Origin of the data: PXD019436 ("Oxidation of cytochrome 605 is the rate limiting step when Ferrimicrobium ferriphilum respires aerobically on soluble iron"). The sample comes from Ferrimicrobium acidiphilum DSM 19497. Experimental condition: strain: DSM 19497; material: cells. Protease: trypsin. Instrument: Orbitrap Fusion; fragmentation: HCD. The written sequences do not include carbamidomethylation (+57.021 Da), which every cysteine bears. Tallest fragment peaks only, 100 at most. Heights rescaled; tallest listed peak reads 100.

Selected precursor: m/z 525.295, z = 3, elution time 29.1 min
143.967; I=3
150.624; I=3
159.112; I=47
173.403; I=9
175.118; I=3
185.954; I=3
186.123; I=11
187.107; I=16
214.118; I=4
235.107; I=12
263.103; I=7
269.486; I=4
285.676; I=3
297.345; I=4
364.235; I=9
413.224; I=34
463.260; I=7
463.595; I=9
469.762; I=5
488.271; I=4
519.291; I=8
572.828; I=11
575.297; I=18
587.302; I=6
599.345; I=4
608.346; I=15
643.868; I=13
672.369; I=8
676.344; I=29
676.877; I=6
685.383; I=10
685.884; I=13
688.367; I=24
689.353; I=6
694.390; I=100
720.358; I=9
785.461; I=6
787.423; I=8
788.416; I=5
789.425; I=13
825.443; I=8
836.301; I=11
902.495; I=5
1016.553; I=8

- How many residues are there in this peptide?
  15 residues in total.

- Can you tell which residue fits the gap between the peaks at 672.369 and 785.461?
  Gap 113.092: leucine or isoleucine (L/I), residue mass 113.084.

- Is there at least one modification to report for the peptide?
  None to report.

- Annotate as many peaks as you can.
  488.271 is y(4), 575.297 is y(5) +S, 676.344 is y(6) +T, 789.425 is y(7) +L, 1016.553 is y(9) +NL, 572.828 is y(10)(2+) +K, 608.346 is y(11)(2+) +A, 643.868 is y(12)(2+) +A, 694.390 is y(13)(2+) +T, 463.260 is y(13)(3+), 187.107 is b(2) +SV, 672.369 is b(7), 785.461 is b(8) +L, 599.345 is y(11)-H2O(2+), 685.383 is y(13)-H2O(2+), 685.884 is y(13)-NH3(2+), 159.112 is a(2), 519.291 is precursor-H2O(3+), 463.595 is y(13)(3+) M+1

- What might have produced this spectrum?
  1) SVTAAKNLLTSHGFK	almost certain